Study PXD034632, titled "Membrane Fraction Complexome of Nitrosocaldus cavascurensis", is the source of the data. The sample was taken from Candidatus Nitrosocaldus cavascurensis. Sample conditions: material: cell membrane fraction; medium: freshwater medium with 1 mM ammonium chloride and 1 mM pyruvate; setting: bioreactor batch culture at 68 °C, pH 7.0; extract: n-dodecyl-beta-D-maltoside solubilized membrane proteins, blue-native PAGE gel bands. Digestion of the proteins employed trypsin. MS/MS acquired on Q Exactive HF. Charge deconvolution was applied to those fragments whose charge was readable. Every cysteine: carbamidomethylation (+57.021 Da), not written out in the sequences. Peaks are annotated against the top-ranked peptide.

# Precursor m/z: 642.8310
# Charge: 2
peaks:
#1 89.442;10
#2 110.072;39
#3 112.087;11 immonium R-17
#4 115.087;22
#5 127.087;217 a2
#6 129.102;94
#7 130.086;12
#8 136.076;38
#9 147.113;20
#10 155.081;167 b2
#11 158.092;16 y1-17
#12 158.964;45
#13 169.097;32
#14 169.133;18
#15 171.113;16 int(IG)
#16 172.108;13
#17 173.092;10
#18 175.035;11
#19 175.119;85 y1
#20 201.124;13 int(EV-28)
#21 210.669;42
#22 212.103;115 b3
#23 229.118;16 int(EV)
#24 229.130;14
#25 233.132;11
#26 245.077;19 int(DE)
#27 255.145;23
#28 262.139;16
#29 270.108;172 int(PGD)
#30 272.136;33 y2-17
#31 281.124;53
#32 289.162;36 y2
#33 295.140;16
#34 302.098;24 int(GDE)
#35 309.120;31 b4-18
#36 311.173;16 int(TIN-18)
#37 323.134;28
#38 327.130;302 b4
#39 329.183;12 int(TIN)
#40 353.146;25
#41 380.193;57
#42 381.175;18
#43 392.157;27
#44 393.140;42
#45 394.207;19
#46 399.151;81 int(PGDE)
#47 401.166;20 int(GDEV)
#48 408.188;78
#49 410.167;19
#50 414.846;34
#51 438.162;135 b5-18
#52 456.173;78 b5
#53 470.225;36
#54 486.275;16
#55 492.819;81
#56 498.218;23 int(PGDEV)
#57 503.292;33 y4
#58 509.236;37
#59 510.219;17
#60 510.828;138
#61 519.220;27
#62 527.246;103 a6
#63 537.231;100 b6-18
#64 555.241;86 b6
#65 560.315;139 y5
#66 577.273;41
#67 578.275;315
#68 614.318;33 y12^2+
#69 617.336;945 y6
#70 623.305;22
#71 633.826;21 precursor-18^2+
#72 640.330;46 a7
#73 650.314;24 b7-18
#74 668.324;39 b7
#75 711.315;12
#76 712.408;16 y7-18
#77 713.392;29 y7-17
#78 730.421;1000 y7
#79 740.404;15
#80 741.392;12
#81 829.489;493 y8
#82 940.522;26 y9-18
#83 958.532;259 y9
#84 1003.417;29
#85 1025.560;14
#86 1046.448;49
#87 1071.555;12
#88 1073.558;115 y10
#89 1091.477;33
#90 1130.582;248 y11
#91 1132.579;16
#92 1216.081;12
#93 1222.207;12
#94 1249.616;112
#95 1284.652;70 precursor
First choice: GPGDEVIGGTINR
Certainty: 99%
Theoretical neutral mass: 1283.6470 Da | Explained intensity: 74% | Neutral mass: 1283.647 Da | Order not shown by the fragments: T10-I11